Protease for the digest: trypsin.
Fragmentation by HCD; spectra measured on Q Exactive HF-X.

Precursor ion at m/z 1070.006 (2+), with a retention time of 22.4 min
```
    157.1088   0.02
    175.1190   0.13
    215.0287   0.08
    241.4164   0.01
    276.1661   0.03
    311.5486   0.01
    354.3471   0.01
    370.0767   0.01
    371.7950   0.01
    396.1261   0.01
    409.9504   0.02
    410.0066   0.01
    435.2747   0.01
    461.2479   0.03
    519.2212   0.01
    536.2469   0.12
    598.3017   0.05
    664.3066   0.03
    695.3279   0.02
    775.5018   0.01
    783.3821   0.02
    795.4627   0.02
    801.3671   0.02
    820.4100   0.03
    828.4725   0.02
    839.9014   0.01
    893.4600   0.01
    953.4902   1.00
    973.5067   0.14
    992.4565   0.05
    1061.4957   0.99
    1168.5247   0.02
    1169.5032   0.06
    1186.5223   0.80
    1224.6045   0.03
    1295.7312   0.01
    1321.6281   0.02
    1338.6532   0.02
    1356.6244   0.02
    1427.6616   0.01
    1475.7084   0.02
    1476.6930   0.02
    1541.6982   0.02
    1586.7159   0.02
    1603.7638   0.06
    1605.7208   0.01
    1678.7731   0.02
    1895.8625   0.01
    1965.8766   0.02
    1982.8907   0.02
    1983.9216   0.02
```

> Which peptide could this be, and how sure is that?
1. RSYEQHNGVDGLANHGQTR (prob. 99%)

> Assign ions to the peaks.
y9 953.4902 | precursor-NH3(2+) 1061.4957 | b10 1186.5223 | y1 175.1190 | b4 536.2469 | b10-NH3 1169.5032 | y15 1603.7638 | y5 598.3017 | b5 664.3066 | y12 1224.6045 | y4 461.2479 | y2 276.1661 | y18 1982.8907 | b14 1541.6982 | y13 1338.6532 | b6 801.3671 | y13-NH3 1321.6281 | y6-NH3 695.3279 | y14 1475.7084 | b10-H2O 1168.5247 | b15 1678.7731 | y7 783.3821 | y18-NH3 1965.8766 | y15-NH3 1586.7159 | b12 1356.6244 | y1-H2O 157.1088 | b4-NH3 519.2212 | b15(2+) 839.9014 | y17 1895.8625 | b13 1427.6616

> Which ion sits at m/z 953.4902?
The peak at m/z 953.4902 is assigned to y9, which represents the last 9 residues (GLANHGQTR), charge 1+.